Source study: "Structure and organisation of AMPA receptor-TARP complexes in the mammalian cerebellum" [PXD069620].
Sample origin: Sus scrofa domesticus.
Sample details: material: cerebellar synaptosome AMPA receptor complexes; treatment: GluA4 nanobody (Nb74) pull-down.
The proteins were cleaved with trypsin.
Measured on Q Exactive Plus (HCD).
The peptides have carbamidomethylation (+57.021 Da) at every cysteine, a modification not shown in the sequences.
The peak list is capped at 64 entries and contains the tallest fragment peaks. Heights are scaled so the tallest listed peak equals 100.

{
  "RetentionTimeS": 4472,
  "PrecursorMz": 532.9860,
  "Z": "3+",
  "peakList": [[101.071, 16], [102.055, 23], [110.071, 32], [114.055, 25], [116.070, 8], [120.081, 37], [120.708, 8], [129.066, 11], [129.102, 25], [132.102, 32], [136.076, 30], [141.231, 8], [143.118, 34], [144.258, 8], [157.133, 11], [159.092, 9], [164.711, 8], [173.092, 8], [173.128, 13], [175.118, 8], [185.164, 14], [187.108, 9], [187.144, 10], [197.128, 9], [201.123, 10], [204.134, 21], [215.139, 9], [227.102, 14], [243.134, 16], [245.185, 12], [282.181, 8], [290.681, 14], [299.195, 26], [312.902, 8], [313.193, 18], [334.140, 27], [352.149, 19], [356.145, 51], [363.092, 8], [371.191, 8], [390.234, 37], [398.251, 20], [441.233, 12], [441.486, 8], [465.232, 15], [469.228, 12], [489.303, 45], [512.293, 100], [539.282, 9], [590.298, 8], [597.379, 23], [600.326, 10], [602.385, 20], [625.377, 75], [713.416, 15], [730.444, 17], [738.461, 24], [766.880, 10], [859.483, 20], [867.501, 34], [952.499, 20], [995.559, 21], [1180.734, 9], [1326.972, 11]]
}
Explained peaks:
204.134 → y2+ +GK
390.234 → y4+ +SV
489.303 → y5+ +V
602.385 → y6+ +I
730.444 → y7+ +Q
859.483 → y8+ +E
398.251 → b3+ +RLQ
512.293 → b4+ +N
625.377 → b5+ +I
313.193 → b5++
738.461 → b6+ +L
867.501 → b7+ +E
995.559 → b8+ +Q
129.102 → y1-H2O+
187.108 → y2-NH3+
713.416 → y7-NH3+
597.379 → a5+
371.191 → int. LEQ
101.071 → Imm-Q
102.055 → Imm-E
Best match: RLQNILEQIVSVGK - 99%
Mods: none
Intensity explained: 46%
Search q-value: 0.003
Neutral mass: 1595.936 Da
Specificity: one end was not made by the enzyme
Residues whose order the peaks leave open: R1-Q3, S11-V12, G13-K14